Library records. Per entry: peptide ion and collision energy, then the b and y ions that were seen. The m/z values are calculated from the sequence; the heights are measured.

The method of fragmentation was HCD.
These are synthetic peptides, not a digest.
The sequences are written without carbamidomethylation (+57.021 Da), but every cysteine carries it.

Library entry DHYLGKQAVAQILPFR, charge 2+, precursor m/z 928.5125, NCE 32
mz[175.119]=9 (y1)
mz[253.093]=87 (b2)
mz[322.187]=1 (y2)
mz[416.156]=100 (b3)
mz[419.240]=31 (y3)
mz[529.241]=21 (b4)
mz[532.324]=14 (y4)
mz[586.262]=10 (b5)
mz[635.885]=1 (y11^2+)
mz[645.408]=5 (y5)
mz[664.396]=2 (y12^2+)
mz[714.357]=6 (b6)
mz[720.938]=2 (y13^2+)
mz[773.467]=8 (y6)
mz[802.470]=14 (y14^2+)
mz[842.416]=7 (b7)
mz[844.504]=22 (y7)
mz[870.999]=26 (y15^2+)
mz[913.453]=6 (b8)
mz[943.572]=15 (y8)
mz[1012.521]=5 (b9)
mz[1014.609]=30 (y9)
mz[1083.558]=3 (b10)
mz[1142.668]=39 (y10)
mz[1211.617]=2 (b11)
mz[1270.763]=10 (y11)
mz[1327.784]=38 (y12)
mz[1437.785]=2 (b13)
mz[1440.869]=17 (y13)
mz[1603.932]=2 (y14)

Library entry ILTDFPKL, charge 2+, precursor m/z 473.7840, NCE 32
mz[132.102]=3 (y1)
mz[227.175]=24 (b2)
mz[260.197]=17 (y2)
mz[328.223]=2 (b3)
mz[357.250]=100 (y3)
mz[408.237]=6 (b7^2+)
mz[504.318]=33 (y4)
mz[619.345]=11 (y5)
mz[720.393]=78 (y6)
mz[815.466]=9 (b7)
mz[833.477]=33 (y7)

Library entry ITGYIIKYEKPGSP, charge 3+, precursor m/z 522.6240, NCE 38
mz[116.071]=56 (y1)
mz[203.103]=34 (y2)
mz[215.139]=39 (b2)
mz[260.124]=15 (y3)
mz[272.160]=4 (b3)
mz[357.177]=100 (y4)
mz[435.224]=73 (b4)
mz[453.240]=23 (y8^2+)
mz[485.272]=36 (y5)
mz[509.782]=11 (y9^2+)
mz[548.308]=14 (b5)
mz[566.324]=9 (y10^2+)
mz[614.314]=18 (y6)
mz[647.856]=5 (y11^2+)
mz[676.366]=15 (y12^2+)
mz[726.890]=22 (y13^2+)
mz[777.378]=51 (y7)
mz[905.473]=58 (y8)
mz[1018.557]=28 (y9)
mz[1131.641]=6 (y10)

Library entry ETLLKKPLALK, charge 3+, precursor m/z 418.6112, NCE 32
mz[147.113]=52 (y1)
mz[231.098]=9 (b2)
mz[260.197]=24 (y2)
mz[271.189]=40 (y5^2+)
mz[331.234]=37 (y3)
mz[335.237]=8 (y6^2+)
mz[344.182]=4 (b3)
mz[399.284]=31 (y7^2+)
mz[444.318]=27 (y4)
mz[455.826]=33 (y8^2+)
mz[512.368]=18 (y9^2+)
mz[541.371]=100 (y5)
mz[554.360]=8 (b10^2+)
mz[562.892]=8 (y10^2+)
mz[669.466]=40 (y6)
mz[797.561]=18 (y7)
mz[910.645]=5 (y8)

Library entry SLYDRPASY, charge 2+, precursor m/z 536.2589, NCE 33
mz[182.081]=9 (y1)
mz[201.123]=14 (b2)
mz[269.113]=5 (y2)
mz[436.201]=2 (y7^2+)
mz[437.203]=4 (y4)
mz[593.304]=9 (y5)
mz[635.315]=3 (b5)
mz[708.331]=28 (y6)
mz[803.405]=4 (b7)
mz[871.394]=100 (y7)
mz[890.437]=4 (b8)
mz[984.479]=2 (y8)

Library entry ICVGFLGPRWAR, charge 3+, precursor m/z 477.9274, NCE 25
mz[175.119]=1 (y1)
mz[274.122]=14 (b2)
mz[371.709]=1 (y6^2+)
mz[373.190]=1 (b3)
mz[428.251]=1 (y7^2+)
mz[501.785]=2 (y8^2+)
mz[530.296]=38 (y9^2+)
mz[579.830]=100 (y10^2+)
mz[659.846]=76 (y11^2+)

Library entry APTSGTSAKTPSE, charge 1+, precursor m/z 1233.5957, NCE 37
mz[169.097]=39 (b2)
mz[235.092]=28 (y2)
mz[270.145]=46 (b3)
mz[332.145]=100 (y3)
mz[357.177]=17 (b4)
mz[414.198]=14 (b5)
mz[433.193]=23 (y4)
mz[515.246]=22 (b6)
mz[602.278]=37 (b7)
mz[673.315]=20 (b8)
mz[801.410]=24 (b9)
mz[902.458]=36 (b10)

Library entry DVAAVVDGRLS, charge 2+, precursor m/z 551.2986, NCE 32
mz[106.050]=2 (y1)
mz[215.103]=55 (b2)
mz[219.134]=3 (y2)
mz[286.140]=68 (b3)
mz[357.177]=50 (b4)
mz[373.214]=2 (y7^2+)
mz[432.257]=49 (y4)
mz[456.245]=10 (b5)
mz[547.283]=45 (y5)
mz[646.352]=100 (y6)
mz[745.420]=65 (y7)
mz[816.457]=45 (y8)
mz[883.463]=3 (b9)
mz[887.495]=49 (y9)

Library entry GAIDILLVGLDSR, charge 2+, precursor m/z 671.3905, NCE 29
mz[129.066]=3 (b2)
mz[175.119]=14 (y1)
mz[242.150]=12 (b3)
mz[262.151]=29 (y2)
mz[357.177]=59 (b4)
mz[377.178]=11 (y3)
mz[470.261]=45 (b5)
mz[490.262]=13 (y4)
mz[547.283]=100 (y5)
mz[583.345]=29 (b6)
mz[646.352]=62 (y6)
mz[696.429]=13 (b7)
mz[759.436]=58 (y7)
mz[795.497]=6 (b8)
mz[852.519]=2 (b9)
mz[872.520]=55 (y8)
mz[985.604]=10 (y9)
mz[1100.631]=18 (y10)

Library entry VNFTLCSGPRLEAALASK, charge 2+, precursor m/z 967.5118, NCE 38
mz[147.113]=43 (y1)
mz[214.119]=100 (b2)
mz[234.145]=73 (y2)
mz[305.182]=40 (y3)
mz[361.187]=17 (b3)
mz[418.266]=11 (y4)
mz[462.235]=12 (b4)
mz[489.303]=7 (y5)
mz[560.340]=7 (y6)
mz[1112.642]=12 (y11)
mz[1199.674]=16 (y12)
mz[1359.705]=24 (y13)
mz[1374.683]=12 (b12)
mz[1445.721]=9 (b13)
mz[1472.789]=17 (y14)
mz[1516.758]=11 (b14)
mz[1573.837]=11 (y15)
mz[1629.842]=7 (b15)
mz[1700.879]=6 (b16)
mz[1720.905]=6 (y16)

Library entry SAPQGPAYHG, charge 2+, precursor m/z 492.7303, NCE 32
mz[159.076]=10 (b2)
mz[213.098]=38 (y2)
mz[256.129]=4 (b3)
mz[272.629]=2 (y5^2+)
mz[365.169]=3 (y7^2+)
mz[376.162]=13 (y3)
mz[384.188]=5 (b4)
mz[413.696]=96 (y8^2+)
mz[441.209]=4 (b5)
mz[447.199]=5 (y4)
mz[544.251]=29 (y5)
mz[601.273]=100 (y6)
mz[609.299]=3 (b7)
mz[729.331]=14 (y7)
mz[772.362]=3 (b8)
mz[826.384]=15 (y8)